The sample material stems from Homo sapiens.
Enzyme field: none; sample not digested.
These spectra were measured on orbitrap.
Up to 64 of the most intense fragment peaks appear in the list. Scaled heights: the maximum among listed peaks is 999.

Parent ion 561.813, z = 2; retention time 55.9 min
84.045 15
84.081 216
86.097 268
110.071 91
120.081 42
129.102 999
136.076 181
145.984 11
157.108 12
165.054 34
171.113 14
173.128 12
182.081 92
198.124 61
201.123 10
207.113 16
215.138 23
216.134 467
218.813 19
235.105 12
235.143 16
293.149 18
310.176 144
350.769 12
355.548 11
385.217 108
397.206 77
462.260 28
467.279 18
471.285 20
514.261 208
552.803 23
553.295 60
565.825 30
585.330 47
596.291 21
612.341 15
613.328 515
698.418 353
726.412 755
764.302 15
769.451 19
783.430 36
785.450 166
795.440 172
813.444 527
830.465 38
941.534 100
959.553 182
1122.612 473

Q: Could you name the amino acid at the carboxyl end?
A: Tyrosine [Y].

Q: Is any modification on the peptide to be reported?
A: No, none.

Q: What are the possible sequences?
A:
1) RLDEVISKY: 99%

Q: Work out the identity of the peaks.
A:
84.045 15 immonium E-H2O
84.081 216 immonium K-NH3
86.097 268 immonium L/I
110.071 91 ?
120.081 42 ?
129.102 999 ?
136.076 181 immonium Y
145.984 11 ?
157.108 12 ?
165.054 34 ?
171.113 14 ?
173.128 12 internal IS-CO
182.081 92 y1
198.124 61 internal SK-H2O
201.123 10 internal IS
207.113 16 ?
215.138 23 ?
216.134 467 internal SK
218.813 19 ?
235.105 12 ?
235.143 16 ?
293.149 18 y2-NH3
310.176 144 y2
350.769 12 ?
355.548 11 ?
385.217 108 b3
397.206 77 y3
462.260 28 ?
467.279 18 ?
471.285 20 ?
514.261 208 b4
552.803 23 parent-H2O^2
553.295 60 parent-NH3^2
565.825 30 ?
585.330 47 a5
596.291 21 ?
612.341 15 ?
613.328 515 b5
698.418 353 a6
726.412 755 b6
764.302 15 ?
769.451 19 ?
783.430 36 ?
785.450 166 a7
795.440 172 b7-H2O
813.444 527 b7
830.465 38 ?
941.534 100 b8
959.553 182 ?
1122.612 473 parent

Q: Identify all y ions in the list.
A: y1, y2 and y3.

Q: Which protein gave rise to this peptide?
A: Death domain-associated protein 6 (DAXX, Q9UER7), residues 371 to 379.

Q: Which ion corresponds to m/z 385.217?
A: The peak at m/z 385.217 belongs to b3, i.e. the first 3 residues (RLD), charge 1+.

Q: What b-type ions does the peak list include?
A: b3, b4, b5, b6, b7 and b8.